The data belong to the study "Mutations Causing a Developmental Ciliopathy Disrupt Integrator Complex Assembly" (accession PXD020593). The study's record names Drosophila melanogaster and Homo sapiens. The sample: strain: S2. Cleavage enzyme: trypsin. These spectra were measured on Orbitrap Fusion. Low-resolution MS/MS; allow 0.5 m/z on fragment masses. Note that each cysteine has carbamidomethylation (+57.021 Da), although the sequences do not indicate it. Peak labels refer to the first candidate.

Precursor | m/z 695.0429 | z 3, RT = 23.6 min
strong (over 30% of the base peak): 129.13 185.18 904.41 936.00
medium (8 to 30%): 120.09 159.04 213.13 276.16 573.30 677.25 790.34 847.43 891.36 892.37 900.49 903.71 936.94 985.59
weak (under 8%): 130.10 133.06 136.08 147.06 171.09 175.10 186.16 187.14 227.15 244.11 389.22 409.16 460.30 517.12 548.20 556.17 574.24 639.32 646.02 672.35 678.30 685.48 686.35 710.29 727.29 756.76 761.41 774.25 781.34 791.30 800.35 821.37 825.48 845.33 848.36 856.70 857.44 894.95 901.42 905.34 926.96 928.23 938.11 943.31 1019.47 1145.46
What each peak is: 175.10 is y1 +R, 389.22 is y3 +TL, 460.30 is y4 +A, 573.30 is y5 +L, 672.35 is y6 +V, 800.35 is y7 +Q, 857.44 is y8 +G, 756.76 is y14^2, 821.37 is y15^2 +E, 900.49 is y17^2 +SA, 936.00 is y18^2 +A, 985.59 is y19^2 +V, 213.13 is b2 +LV, 727.29 is b7, 891.36 is y17-H2O^2, 710.29 is b7-NH3, 185.18 is a2, 574.24 is y5 isotope
Likeliest peptide: LVASAERPDTDAGQVLATLR (confidence 0.99)
Modifications: none
Formula: C88H151N27O31
Explained intensity: 43%
Backbone bonds with an ion: 13 of 19
Residues whose order the peaks leave open: S4-A5, P8-A12, T18-L19